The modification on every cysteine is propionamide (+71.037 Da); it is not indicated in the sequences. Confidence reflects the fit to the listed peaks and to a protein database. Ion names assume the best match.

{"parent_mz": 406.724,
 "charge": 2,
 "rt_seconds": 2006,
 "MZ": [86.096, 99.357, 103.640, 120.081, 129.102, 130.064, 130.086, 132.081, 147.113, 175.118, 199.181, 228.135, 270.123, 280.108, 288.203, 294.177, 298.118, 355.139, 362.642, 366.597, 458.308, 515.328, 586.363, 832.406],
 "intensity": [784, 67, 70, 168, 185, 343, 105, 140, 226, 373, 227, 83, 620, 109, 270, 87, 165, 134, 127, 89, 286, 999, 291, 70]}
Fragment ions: 86.096 -> imm(L/I), 175.118 -> y1, 228.135 -> internal-GGL, 270.123 -> a2, 280.108 -> b2-H2O, 288.203 -> y2, 298.118 -> b2, 355.139 -> b3, 458.308 -> y4, 515.328 -> y5
Shortlist:
1. (pyro)-QWGGLLR - 0.98
PTMs: cyclisation to pyroglutamate on the N-terminus | Calculated monoisotopic mass: 811.4341 Da | Share of listed intensity explained: 64% | Bond coverage: 4 of 6 | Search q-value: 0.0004 | Protein match: Phospholipid scramblase 3 (Plscr3, Q9JIZ9) | Residues: 240-246 | Organism: Mus musculus | Precursor neutral mass: 811.433 Da | Order not fixed by the main ion series: Q1-W2, G4-L5

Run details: Sample origin: Mus musculus. Sample details: strain: C2C12A2 myoblast subclone; material: small extracellular vesicles (exosomes) from culture supernatant; extract: ultracentrifugation exosome pellet, SDS-PAGE in-gel trypsin digest. Peptides were produced with trypsin as the protease. Peptides were fragmented with HCD and the spectra were recorded on Orbitrap Exploris 240.